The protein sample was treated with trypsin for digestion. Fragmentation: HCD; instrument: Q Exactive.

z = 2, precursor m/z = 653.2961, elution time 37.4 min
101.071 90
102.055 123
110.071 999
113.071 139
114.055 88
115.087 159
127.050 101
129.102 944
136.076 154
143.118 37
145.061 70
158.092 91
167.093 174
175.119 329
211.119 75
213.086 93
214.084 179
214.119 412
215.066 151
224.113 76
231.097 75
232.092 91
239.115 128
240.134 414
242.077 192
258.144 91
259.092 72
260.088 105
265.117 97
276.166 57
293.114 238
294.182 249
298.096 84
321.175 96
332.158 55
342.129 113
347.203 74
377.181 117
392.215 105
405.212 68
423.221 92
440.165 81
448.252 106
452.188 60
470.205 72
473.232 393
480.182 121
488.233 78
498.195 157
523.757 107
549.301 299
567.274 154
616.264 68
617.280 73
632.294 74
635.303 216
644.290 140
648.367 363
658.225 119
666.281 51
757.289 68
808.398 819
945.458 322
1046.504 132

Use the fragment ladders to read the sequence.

Neutral mass 1304.578 Da (precursor m/z 653.2961, 2+).

Take water plus a proton (19.018) as the start and read the y series from the C-terminus:
y1 175.119: +156.101 = R
y2 276.166: +101.047 = T
y3 347.203: +71.037 = A
y4 448.252: +101.049 = T
y5 549.301: +101.049 = T
y6 648.367: +99.066 = V
y7 808.398: +160.031 = C(+57.02)
y8 945.458: +137.060 = H
y9 1046.504: +101.046 = T
Beyond the last y ion, up to the whole peptide (MH+): 259.08 = possibly C(+57.02) + V, or M + Q (order not shown)

From the N-terminus, the b series, with one proton (1.007) as its origin:
b2 260.088: +259.081 = possibly C(+57.02) + V, or M + Q (order not shown)
b4 498.195: +238.107 = possibly H + T (order not shown)
b5 658.225: +160.030 = C(+57.02)
b6 757.289: +99.064 = V

Reading, N- to C-terminus: [gap 259.081]THC(+57.02)VTTATR (unresolved stretches are given as masses).

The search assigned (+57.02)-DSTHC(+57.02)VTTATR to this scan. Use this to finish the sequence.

259.081: (+57.02)-DS, 259.080 by calculation
Total: 1304.578 Da calculated, 1304.578 Da from the precursor.

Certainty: 90%
Annotated peaks:
y1 +R	175.119
y2 +T	276.166
y3 +A	347.203
y4 +T	448.252
y5 +T	549.301
y6 +V	648.367
y7 +C(+57.02)	808.398
y8 +H	945.458
y8 2+	473.232
y9 +T	1046.504
y9 2+	523.757
y10 2+ +S	567.274
b2 +(+57.02)-DS	260.088
b4 +TH	498.195
b5 +C(+57.02)	658.225
b6 +V	757.289
y1-NH3	158.092
b2-H2O	242.077
b4-H2O	480.182
a1	145.061
a2	232.092
prec-H2O 2+	644.290
int TH-CO	211.119
int TH	239.115
int HC(+57.02)	298.096
imm H	110.071